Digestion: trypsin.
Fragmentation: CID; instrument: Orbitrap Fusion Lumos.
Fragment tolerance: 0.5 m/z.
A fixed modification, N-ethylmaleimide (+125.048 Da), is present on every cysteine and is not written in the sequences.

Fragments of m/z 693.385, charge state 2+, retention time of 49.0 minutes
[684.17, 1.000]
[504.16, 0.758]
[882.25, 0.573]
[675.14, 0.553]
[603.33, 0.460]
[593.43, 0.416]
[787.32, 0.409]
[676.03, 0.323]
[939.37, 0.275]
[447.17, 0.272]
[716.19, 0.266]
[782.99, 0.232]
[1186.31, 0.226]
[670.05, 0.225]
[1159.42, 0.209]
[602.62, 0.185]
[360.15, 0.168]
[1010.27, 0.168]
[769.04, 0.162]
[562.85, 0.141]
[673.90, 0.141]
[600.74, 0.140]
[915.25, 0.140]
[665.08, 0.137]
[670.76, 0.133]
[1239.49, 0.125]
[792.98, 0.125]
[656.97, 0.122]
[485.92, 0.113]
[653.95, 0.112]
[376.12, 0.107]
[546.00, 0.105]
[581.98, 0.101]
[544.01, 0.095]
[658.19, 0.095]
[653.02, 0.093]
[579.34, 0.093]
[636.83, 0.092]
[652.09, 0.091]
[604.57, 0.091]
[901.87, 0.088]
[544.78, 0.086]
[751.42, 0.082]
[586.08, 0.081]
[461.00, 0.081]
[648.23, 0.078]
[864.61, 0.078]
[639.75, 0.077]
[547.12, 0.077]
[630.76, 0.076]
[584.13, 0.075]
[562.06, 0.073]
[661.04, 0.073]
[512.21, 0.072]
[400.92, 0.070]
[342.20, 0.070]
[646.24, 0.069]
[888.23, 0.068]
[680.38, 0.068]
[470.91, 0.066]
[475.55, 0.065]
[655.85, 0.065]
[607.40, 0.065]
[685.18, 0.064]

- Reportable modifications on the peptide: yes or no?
  None to report.

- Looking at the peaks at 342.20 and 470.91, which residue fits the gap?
  gap=128.71; residue=glutamate (E); residue mass=129.04

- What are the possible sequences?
  ILDEQAIVGATQK [almost certain]

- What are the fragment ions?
    342.20 b3+
  376.12 y3+
  447.17 y4+
  470.91 b4+
  504.16 y5+
  581.98 b5-NH3+
  586.08 y6-NH3+
  603.33 y6+
  636.83 y12++
  652.09 b6-H2O+
  653.02 b6-NH3+
  670.05 b6+
  684.17 precursor-H2O++
  716.19 y7+
  787.32 y8+
  882.25 b8+
  915.25 y9+
  939.37 b9+
  1010.27 b10+
  1159.42 y11+
  1239.49 b12+

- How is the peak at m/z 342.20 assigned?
  The annotation at m/z 342.20 is b3+, which stands for the first 3 residues (ILD), charge 1+.

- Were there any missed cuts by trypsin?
  None were missed.